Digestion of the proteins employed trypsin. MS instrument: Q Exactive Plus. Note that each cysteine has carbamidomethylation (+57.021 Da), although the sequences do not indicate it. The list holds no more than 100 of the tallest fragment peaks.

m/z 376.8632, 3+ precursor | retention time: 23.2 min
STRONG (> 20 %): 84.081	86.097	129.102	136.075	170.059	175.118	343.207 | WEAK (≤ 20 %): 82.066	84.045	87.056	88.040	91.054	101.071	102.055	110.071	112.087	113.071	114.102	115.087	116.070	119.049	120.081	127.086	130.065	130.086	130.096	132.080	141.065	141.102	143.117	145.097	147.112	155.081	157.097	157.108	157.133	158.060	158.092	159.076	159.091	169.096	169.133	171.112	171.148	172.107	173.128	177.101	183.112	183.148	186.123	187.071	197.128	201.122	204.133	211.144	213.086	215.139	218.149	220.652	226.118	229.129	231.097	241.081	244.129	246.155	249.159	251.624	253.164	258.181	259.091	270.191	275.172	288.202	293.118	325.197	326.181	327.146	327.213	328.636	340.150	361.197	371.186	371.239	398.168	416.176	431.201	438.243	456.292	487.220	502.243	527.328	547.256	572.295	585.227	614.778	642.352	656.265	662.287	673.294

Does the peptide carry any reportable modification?
No, none.

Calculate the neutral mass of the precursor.
The expression (m/z − 1.00728) × 3 evaluates to 1127.568 Da.

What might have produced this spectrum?
* WGDKDALPAR	99%

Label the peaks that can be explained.
84.081,imm. K-NH3
86.097,imm. L/I
88.040,imm. D
112.087,imm. R-NH3
141.102,int. PA-CO
157.108,y(1)-H2O
158.092,y(1)-NH3
159.076,int. DA-CO
159.091,imm. W
169.096,int. PA
172.107,y(3)++
175.118,y(1)
183.148,int. LP-CO
187.071,int. DA
211.144,int. LP
229.129,y(2)-NH3
244.129,int. DK
246.155,y(2)
293.118,b(5)-NH3++
325.197,y(3)-H2O
326.181,y(3)-NH3
328.636,b(6)-NH3++
343.207,y(3)
371.186,precursor-NH3+++
416.176,int. GDKD
456.292,y(4)
527.328,y(5)
585.227,b(5)-NH3
642.352,y(6)
656.265,b(6)-NH3
673.294,b(6)